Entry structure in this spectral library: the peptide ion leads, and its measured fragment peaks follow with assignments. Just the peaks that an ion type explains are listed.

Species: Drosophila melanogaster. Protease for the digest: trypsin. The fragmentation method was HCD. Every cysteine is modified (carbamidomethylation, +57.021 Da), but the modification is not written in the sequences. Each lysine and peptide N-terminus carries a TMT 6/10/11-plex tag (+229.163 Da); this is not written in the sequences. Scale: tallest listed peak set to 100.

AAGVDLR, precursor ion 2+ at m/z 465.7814
112.087 5 imm R-17
157.097 2 int. GV
157.108 2 y1-18
158.093 18 y1-17
175.119 64 y1
187.108 1 int. VD-28
201.124 8 int. DL-28
215.103 2 int. VD
228.134 2 int. AGV
229.118 3 int. DL
230.170 32 intact tag
270.192 2 y2-18
271.177 18 y2-17
272.124 4 int. GVD
273.212 13 a1
288.203 100 y2
301.207 17 b1
343.161 4 int. AGVD
344.249 3 a2
372.244 10 b2
386.203 3 y3-17
401.271 2 a3
403.231 1 y3
429.266 25 b3
500.339 9 a4
528.334 9 b4
559.320 1 y5
630.357 2 y6
643.362 23 b5
Confidence: confident

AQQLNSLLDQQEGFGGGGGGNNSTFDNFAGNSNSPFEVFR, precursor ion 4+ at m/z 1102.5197
120.081 84 imm F
173.129 10 int. SL-28
175.119 53 y1
184.072 11 int. NS-18
201.124 16 int. SL
202.083 20 int. NS
229.094 13 int. NN
229.119 10 int. LD
230.078 11 int. DN
230.114 9 int. QE-28
230.171 34 intact tag
240.098 25 int. QE-18
244.093 27 int. DQ
257.125 10 int. QQ
258.109 18 int. QE
286.115 11 int. GNN
301.208 20 b1
305.161 14 y2-17
315.131 9 int. QEG
322.188 53 y2
374.173 20 int. PFE
377.146 9 int. FDN
421.257 48 y3
429.267 33 b2
473.241 10 int. PFEV
550.301 13 y4
557.326 78 b3
642.416 10 a4
670.411 77 b4
777.396 13 y6-17
784.453 79 b5
794.421 88 y6
843.492 14 a6
853.476 51 b6-18
871.486 100 b6
881.454 45 y7
956.575 27 a7
966.562 25 b7-18
967.550 10 b7-17
984.570 95 b7
995.499 29 y8
1082.529 43 y9
1097.653 70 b8
1196.570 19 y10
1212.683 77 b9
1235.586 12 y11-18
1236.565 18 y11-17
1253.593 87 y11
1306.615 10 y12-18
1307.610 15 y12-17
1324.630 68 y12
1340.743 30 b10
1471.698 19 y13
1585.744 27 y14
1597.845 12 b12
1700.774 10 y15
Confidence: confident

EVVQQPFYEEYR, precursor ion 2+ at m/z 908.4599
101.071 12 imm Q
120.081 25 imm F
136.076 57 imm Y
158.093 14 y1-17
175.119 52 y1
217.133 47 int. PF-28
230.170 70 intact tag
245.129 33 int. PF
257.124 8 int. QQ
265.118 11 int. YE-28
293.114 14 int. YE
321.156 21 y2-17
331.217 50 a1
338.182 46 y2
359.212 100 b1
408.192 17 int. PFY
422.155 7 int. YEE
430.287 21 a2
458.281 63 b2
557.349 39 b3
685.408 28 b4
813.470 14 b5
Confidence: confident